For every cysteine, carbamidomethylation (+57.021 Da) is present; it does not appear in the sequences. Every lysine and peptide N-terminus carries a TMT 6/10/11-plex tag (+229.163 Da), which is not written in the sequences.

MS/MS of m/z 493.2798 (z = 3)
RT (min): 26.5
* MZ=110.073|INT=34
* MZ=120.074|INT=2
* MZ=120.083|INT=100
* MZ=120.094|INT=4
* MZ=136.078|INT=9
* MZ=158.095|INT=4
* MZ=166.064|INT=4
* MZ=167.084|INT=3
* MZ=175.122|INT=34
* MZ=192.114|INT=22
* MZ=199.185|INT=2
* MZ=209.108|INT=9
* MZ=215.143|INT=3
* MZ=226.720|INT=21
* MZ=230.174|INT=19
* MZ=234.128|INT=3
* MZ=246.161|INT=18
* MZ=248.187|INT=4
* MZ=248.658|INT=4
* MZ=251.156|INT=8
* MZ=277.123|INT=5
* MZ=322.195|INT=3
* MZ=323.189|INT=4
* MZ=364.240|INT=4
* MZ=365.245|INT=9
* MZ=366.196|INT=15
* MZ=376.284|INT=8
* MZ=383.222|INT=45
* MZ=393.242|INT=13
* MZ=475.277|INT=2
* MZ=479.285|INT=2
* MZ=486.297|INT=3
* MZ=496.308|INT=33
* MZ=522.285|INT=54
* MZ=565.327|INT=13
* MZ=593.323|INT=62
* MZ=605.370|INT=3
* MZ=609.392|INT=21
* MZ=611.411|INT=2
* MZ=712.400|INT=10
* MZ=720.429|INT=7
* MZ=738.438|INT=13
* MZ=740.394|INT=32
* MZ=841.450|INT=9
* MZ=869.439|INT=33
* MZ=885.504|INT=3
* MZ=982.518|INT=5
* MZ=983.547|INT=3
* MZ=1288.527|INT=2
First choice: YQ(deam)AFELIHAR
Assignment confidence: 99%
Mods: deamidation on Q2
Chemical formula: C66[13C]4H105N16[15N]O18
Intensity explained: 90%
Backbone bonds with an ion: 9 of 9
Observed mass: 1476.818 Da
Peak annotations:
m/z 110.073: imm(H)
m/z 120.083: imm(F)
m/z 136.078: imm(Y)
m/z 158.095: y1-NH3
m/z 175.122: y1
m/z 192.114: y3++
m/z 209.108: internal HA
m/z 230.174: cleaved tag
m/z 246.161: y2
m/z 248.658: y4++
m/z 251.156: internal IH
m/z 277.123: internal FE
m/z 322.195: internal IHA
m/z 364.240: internal LIH
m/z 365.245: a1
m/z 366.196: y3-NH3
m/z 383.222: y3
m/z 393.242: b1
m/z 479.285: y4-NH3
m/z 496.308: y4
m/z 522.285: b2
m/z 565.327: a3
m/z 593.323: b3
m/z 609.392: y5
m/z 712.400: a4
m/z 720.429: y6-H2O
m/z 738.438: y6
m/z 740.394: b4
m/z 841.450: a5
m/z 869.439: b5
m/z 885.504: y7
m/z 982.518: b6

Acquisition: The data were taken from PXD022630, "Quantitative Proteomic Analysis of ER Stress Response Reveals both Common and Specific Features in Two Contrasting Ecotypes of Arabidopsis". The specimen is from Arabidopsis thaliana. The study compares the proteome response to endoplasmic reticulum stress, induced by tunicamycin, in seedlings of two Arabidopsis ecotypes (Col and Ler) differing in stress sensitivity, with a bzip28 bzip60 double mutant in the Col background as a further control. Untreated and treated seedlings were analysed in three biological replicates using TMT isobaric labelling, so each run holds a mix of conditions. Experimental condition: material: whole seedlings. Digestion: trypsin. The fragmentation method was HCD, and the measurements were made on Q Exactive.